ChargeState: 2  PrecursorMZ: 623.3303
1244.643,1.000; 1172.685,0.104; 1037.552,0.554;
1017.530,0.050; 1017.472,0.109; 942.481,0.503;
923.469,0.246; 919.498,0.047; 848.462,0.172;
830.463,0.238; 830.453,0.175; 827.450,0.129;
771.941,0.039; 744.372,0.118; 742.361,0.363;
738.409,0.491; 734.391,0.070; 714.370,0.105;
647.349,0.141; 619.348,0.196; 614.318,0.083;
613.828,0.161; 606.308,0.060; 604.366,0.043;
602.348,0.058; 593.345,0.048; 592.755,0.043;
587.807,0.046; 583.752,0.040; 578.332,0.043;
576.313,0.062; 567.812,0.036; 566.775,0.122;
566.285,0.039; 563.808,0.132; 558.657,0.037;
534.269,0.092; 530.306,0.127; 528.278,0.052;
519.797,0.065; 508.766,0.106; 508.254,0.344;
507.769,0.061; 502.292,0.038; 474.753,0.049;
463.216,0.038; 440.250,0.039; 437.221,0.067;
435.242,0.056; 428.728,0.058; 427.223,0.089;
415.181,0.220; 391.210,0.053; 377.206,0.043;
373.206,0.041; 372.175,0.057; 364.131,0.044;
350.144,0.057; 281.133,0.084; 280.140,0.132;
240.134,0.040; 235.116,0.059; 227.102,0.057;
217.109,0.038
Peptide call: AHAIDPHISIAT (very high, 99%)
Monoisotopic mass: 1244.6513 Da
Precursor error: -4.2 ppm
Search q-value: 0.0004
Protein match: Ferric uptake regulation protein (fur, A0A0H3C2M1)
Residues: 42-53
Organism: Caulobacter vibrioides
Specificity: one end was not made by the enzyme
Peaks accounted for:
* 1037.552 = y10
* 942.481 = b9
* 738.409 = y7
* 742.361 = b7
* 508.254 = b5
* 280.140 = b3
* 563.808 = b11^2
* 714.370 = a7
* 427.223 = y8^2
* 614.318 = precursor-H2O^2
* 350.144 = internal-DPH
* 528.278 = b10^2
* 474.753 = y9-H2O^2
* 587.807 = y11^2
* 373.206 = y4-H2O

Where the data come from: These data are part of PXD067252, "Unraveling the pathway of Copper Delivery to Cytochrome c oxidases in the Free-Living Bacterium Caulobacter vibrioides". This sample is of Caulobacter vibrioides NA1000 origin. Experimental condition: strain: NA1000; material: whole cells. The protein sample was treated with trypsin for digestion. Spectra from timsTOF Pro.